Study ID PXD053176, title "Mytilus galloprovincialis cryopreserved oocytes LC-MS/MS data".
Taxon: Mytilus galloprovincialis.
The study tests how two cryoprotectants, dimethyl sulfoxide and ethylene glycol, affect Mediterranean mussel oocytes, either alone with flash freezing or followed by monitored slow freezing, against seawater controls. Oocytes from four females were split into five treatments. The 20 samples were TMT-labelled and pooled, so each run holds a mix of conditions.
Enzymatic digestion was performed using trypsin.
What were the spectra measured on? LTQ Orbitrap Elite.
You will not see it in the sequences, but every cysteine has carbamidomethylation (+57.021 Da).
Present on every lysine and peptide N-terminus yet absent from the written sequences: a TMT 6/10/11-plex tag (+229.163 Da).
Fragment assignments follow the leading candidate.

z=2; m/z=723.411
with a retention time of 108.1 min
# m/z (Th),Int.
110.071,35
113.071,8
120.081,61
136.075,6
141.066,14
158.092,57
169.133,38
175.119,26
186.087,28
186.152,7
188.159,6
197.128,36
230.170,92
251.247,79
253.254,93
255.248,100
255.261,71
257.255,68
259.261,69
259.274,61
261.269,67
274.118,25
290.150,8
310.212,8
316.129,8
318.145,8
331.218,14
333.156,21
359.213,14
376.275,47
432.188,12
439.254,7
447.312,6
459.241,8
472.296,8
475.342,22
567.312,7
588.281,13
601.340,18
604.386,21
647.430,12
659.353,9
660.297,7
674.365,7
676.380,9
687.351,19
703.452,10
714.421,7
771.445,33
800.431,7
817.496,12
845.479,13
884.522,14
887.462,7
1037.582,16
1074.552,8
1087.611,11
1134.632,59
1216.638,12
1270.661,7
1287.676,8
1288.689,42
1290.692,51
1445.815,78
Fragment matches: 175.119 is y(1) +R, 845.479 is y(8), 1087.611 is y(10) +LE, 359.213 is b(1) +E, 472.296 is b(2) +L, 601.340 is b(3) +E, 714.421 is b(4) +L, 771.445 is b(5) +G, 884.522 is b(6) +L, 158.092 is y(1)-NH3, 331.218 is a(1), 1445.815 is precursor, 230.170 is tag ion
Peptide call: ELELGLQSTAR
Match confidence: 0.90
Alternative assignments: none found
PTMs: only the fixed ones | Share of listed intensity explained: 22% | Backbone bonds with an ion: 7 of 10 | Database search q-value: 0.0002 | Protein match: ADP-ribosylation factor-like protein 15 (MGAL_10B050764, A0A8B6G0G1) | Position in protein: 160-170 | Organism: Mytilus galloprovincialis | Residues the ladder does not order: Q7-A10